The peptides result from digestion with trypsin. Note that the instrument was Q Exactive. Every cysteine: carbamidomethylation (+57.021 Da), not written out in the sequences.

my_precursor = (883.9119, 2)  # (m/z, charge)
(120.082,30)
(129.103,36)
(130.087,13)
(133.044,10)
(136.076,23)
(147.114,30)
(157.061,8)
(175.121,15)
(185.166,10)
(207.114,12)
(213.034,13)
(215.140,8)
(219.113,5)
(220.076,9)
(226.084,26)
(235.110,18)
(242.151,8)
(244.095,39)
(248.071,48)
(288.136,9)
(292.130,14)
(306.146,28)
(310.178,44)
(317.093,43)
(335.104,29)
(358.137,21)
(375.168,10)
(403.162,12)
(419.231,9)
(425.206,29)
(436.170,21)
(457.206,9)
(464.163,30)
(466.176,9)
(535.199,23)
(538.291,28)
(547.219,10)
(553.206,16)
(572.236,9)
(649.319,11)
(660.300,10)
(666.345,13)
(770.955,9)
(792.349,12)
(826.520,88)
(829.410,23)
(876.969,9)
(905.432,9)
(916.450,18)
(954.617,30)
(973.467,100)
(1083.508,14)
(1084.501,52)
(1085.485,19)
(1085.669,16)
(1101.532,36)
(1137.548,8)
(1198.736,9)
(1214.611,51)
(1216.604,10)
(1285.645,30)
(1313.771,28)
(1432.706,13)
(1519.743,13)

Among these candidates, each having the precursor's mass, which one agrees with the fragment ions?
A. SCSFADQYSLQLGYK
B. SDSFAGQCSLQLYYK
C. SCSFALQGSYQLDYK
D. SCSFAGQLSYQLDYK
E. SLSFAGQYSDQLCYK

Answer: C

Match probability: 0.99
Marked peaks: y8 973.467, y9-NH3 1084.501, y10 1214.611, b2 248.071, y2 310.178, b3-H2O 317.093, y1-H2O 129.103, y9 1101.532, imm F 120.082, b4-H2O 464.163, y1 147.114, y11 1285.645, b3 335.104, y3 425.206, int SFA 306.146, y4 538.291, b5-H2O 535.199, y6 829.410, imm Y 136.076, y7 916.450, int SF 235.110, b5 553.206, y9-H2O 1083.508, int YQ 292.130, y1-NH3 130.087, y13 1519.743, y5 666.345, y12 1432.706, int SF-CO 207.114, y5-NH3 649.319, imm C(cam) 133.044, int SFAL 419.231, a2 220.076, int SFA-H2O 288.136, int CSFA 466.176, int LQ 242.151, int FA 219.113